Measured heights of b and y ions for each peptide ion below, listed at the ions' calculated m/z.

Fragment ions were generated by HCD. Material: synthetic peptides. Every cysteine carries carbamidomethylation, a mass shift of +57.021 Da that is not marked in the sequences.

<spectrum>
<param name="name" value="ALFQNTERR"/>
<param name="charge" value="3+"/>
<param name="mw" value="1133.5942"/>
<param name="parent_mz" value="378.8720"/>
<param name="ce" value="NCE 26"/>
<mz>175.119 185.128 331.220 402.210 475.744 532.286 675.353</mz>
<ab>30 40 40 120 1000 130 10</ab>
<label>"y1+" "b2+" "y2+" "y6++" "y7++" "y8++" "y5+"</label>
</spectrum>

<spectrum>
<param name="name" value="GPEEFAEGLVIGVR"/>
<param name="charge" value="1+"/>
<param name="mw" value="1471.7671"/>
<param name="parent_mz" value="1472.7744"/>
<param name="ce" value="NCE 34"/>
<mz>155.081 175.119 274.187 284.124 331.209 413.167 444.293 543.361 560.235 631.272 656.445 713.467 760.315 817.336 842.509 913.547 930.420 1029.489 1060.615 1142.573 1189.658 1199.594 1298.663 1318.700 1415.753</mz>
<ab>50 400 50 70 100 140 160 80 90 100 50 1000 110 120 50 80 240 170 410 70 350 40 60 80 50</ab>
<label>"b2+" "y1+" "y2+" "b3+" "y3+" "b4+" "y4+" "y5+" "b5+" "b6+" "y6+" "y7+" "b7+" "b8+" "y8+" "y9+" "b9+" "b10+" "y10+" "b11+" "y11+" "b12+" "b13+" "y12+" "y13+"</label>
</spectrum>

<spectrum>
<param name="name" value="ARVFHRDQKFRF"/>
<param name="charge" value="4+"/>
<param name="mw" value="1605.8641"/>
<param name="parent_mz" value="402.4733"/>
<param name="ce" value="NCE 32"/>
<mz>166.086 228.146 256.486 294.828 299.179 306.174 322.187 327.214 337.514 363.208 378.537 380.212 384.225 420.722 427.560 441.738 469.256 474.282 498.772 505.768 567.302 569.815 597.351 611.341 640.836 725.409 840.436</mz>
<ab>40 160 20 90 30 30 320 130 20 80 30 30 80 40 10 1000 540 110 80 70 180 40 90 40 40 30 10</ab>
<label>"y1+" "b2+" "b6+++" "b7+++" "y4++" "b5++" "y2+" "b3+" "b8+++" "y5++" "y8+++" "b9+++" "b6++" "y6++" "y9+++" "b7++" "y3+" "b4+" "y7++" "b8++" "y8++" "b9++" "y4+" "b5+" "y9++" "y5+" "y6+"</label>
</spectrum>

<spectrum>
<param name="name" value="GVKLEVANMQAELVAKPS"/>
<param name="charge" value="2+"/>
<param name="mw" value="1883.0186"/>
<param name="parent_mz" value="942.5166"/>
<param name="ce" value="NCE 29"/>
<mz>203.103 285.192 331.198 398.276 402.235 501.303 527.319 571.305 614.387 626.387 635.827 692.369 697.424 743.430 811.467 814.467 841.469 864.472 889.995 914.006 942.508 1070.566 1141.603 1187.609 1258.646 1270.646 1357.714 1383.730 1482.798 1486.757 1553.836 1599.841</mz>
<ab>210 30 90 90 70 50 100 20 40 90 40 30 60 20 40 20 30 40 50 20 1000 20 20 40 80 60 30 50 70 50 80 30</ab>
<label>"y2+" "b3+" "y3+" "b4+" "y4+" "y5+" "b5+" "b11++" "y6+" "b6+" "b12++" "b13++" "b7+" "y7+" "b8+" "y8+" "b16++" "y16++" "b17++" "y17++" "b9+" "b10+" "b11+" "y11+" "y12+" "b12+" "y13+" "b13+" "b14+" "y14+" "b15+" "y15+"</label>
</spectrum>

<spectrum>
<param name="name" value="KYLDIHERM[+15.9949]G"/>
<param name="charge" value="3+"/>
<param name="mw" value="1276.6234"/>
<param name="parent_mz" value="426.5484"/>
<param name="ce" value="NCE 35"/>
<mz>223.075 292.166 323.142 379.176 379.684 385.713 437.198 450.235 493.740 508.218 520.277 575.271 633.361 645.277 758.361 873.388 986.472</mz>
<ab>35 35 1000 151 558 23 233 58 349 570 233 279 58 407 93 209 23</ab>
<label>"y2+" "b2+" "y5++" "y3+" "y6++" "b6++" "y7++" "b7++" "y8++" "y4+" "b4+" "y9++" "b5+" "y5+" "y6+" "y7+" "y8+"</label>
</spectrum>

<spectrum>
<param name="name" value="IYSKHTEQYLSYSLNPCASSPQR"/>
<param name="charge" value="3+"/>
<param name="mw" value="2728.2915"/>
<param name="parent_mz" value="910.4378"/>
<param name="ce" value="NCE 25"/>
<mz>175.119 277.155 364.187 400.230 451.711 487.262 508.733 565.275 574.294 575.780 632.322 645.331 675.838 690.322 757.370 800.886 805.362 857.428 859.431 902.415 914.449 962.976 987.489 1016.458 1042.991 1078.510 1122.026 1129.542 1150.553 1183.563 1216.574 1263.637 1350.669 1379.637 1466.669 1513.732 1600.764 1713.848 1827.891</mz>
<ab>20 50 10 90 390 60 90 20 80 30 80 60 80 30 90 160 80 120 20 1000 510 20 30 360 10 30 20 90 40 10 120 40 30 40 70 10 20 20 40</ab>
<label>"y1+" "b2+" "b3+" "y3+" "y8++" "y4+" "y9++" "y10++" "y5+" "b9++" "b10++" "y6+" "b11++" "y12++" "b12++" "b13++" "y7+" "b14++" "b7+" "y8+" "b15++" "b16++" "b8+" "y9+" "b17++" "b18++" "b19++" "y10+" "b9+" "y20++" "y11+" "b10+" "b11+" "y12+" "y13+" "b12+" "b13+" "b14+" "b15+"</label>
</spectrum>

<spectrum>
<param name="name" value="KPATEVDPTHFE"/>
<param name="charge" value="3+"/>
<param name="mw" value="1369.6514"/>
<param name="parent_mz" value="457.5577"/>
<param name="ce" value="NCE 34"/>
<mz>148.060 226.155 264.145 295.129 297.192 315.648 371.193 373.161 398.240 432.188 527.282 533.235 626.351 630.288 741.378 745.315</mz>
<ab>970 210 10 110 130 590 30 40 140 350 1000 160 270 520 100 110</ab>
<label>"y1+" "b2+" "b5++" "y2+" "b3+" "y5++" "b7++" "y6++" "b4+" "y3+" "b5+" "y4+" "b6+" "y5+" "b7+" "y6+"</label>
</spectrum>

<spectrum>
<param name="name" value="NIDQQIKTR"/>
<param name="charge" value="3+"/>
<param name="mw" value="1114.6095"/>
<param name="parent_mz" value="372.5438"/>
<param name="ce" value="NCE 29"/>
<mz>175.119 202.634 228.134 259.176 276.167 323.206 387.235 404.262 444.749 501.291 517.346 645.404 773.463 888.490</mz>
<ab>312 62 50 62 638 75 312 737 1000 62 625 538 75 50</ab>
<label>"y1+" "y3++" "b2+" "y4++" "y2+" "y5++" "y6++" "y3+" "y7++" "y8++" "y4+" "y5+" "y6+" "y7+"</label>
</spectrum>

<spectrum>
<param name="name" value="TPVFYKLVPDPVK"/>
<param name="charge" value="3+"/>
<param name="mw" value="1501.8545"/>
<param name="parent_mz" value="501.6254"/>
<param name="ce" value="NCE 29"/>
<mz>147.113 199.108 246.181 278.160 298.176 327.695 343.234 368.705 425.247 445.245 448.284 458.261 474.781 529.816 555.314 580.821 603.350 608.308 629.348 652.884 654.382 701.411 736.403 767.466 849.487 895.561 948.555 1058.625</mz>
<ab>160 170 30 220 110 40 770 20 90 70 40 50 160 80 1000 120 240 50 20 310 160 270 80 120 90 30 60 20</ab>
<label>"y1+" "b2+" "y2+" "y5++" "b3+" "y6++" "y3+" "b6++" "b7++" "b4+" "y8++" "y4+" "b8++" "y9++" "y5+" "b10++" "y10++" "b5+" "b11++" "y11++" "y6+" "y12++" "b6+" "y7+" "b7+" "y8+" "b8+" "y9+"</label>
</spectrum>

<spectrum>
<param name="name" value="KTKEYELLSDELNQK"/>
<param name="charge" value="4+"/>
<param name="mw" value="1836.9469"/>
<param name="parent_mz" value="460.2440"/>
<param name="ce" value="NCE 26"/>
<mz>147.113 195.111 230.150 251.653 275.171 358.245 364.869 373.688 389.214 417.204 446.742 487.287 502.298 503.284 546.800 604.314 631.341 650.351 668.835 746.368 779.393 833.400 892.477 1005.562 1207.620</mz>
<ab>90 20 30 130 110 20 10 30 1000 20 570 20 640 410 80 580 170 30 210 70 50 30 110 30 10</ab>
<label>"y1+" "y3++" "b2+" "y4++" "y2+" "b3+" "b9+++" "y6++" "y3+" "y7++" "b7++" "b4+" "y4+" "b8++" "b9++" "b10++" "y5+" "b5+" "b11++" "y6+" "b6+" "y7+" "b7+" "b8+" "b10+"</label>
</spectrum>